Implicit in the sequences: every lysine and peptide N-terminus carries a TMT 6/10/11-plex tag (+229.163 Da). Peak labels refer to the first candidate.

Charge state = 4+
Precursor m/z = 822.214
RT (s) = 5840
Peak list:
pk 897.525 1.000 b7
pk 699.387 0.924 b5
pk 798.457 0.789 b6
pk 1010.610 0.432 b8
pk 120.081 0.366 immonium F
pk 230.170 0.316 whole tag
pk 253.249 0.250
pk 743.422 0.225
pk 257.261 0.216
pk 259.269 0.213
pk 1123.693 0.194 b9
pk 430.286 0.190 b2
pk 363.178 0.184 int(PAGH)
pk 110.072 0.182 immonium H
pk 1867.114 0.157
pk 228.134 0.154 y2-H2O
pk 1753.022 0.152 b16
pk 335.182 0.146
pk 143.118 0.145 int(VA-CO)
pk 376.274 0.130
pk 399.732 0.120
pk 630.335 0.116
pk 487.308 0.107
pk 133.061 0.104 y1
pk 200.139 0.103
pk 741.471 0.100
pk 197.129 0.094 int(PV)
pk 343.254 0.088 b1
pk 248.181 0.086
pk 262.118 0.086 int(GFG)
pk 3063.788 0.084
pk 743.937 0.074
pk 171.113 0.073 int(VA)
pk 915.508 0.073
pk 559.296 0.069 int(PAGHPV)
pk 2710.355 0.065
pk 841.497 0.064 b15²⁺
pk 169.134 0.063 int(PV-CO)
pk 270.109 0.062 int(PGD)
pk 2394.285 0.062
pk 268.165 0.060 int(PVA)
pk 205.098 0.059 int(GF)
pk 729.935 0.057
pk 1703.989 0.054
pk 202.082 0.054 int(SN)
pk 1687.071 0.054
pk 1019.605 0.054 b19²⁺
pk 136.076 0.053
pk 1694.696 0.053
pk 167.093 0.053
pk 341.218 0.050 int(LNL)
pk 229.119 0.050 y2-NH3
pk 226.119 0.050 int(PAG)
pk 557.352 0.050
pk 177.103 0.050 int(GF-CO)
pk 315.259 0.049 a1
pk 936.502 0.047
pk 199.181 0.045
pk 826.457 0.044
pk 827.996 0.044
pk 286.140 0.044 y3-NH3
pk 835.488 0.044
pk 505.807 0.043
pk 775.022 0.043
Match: LSPGDVVIIPAGHPVAITASSNLNLLGFGIN
Estimated confidence: very likely, 90%
Formula: C147[13C]4H246N37[15N]O43; Calculated mass: 3284.8336 Da; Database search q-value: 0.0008; Protein match: Convicilin (cvc, Q9M3X6); Measured neutral mass: 3284.827 Da; Specificity: one end was not made by the enzyme

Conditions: Sample organism: Lathyrus oleraceus subsp. oleraceus. Conditions of this sample: material: seed protein isolate. The protein sample was treated with trypsin for digestion. Mass spectrometer used: Q Exactive.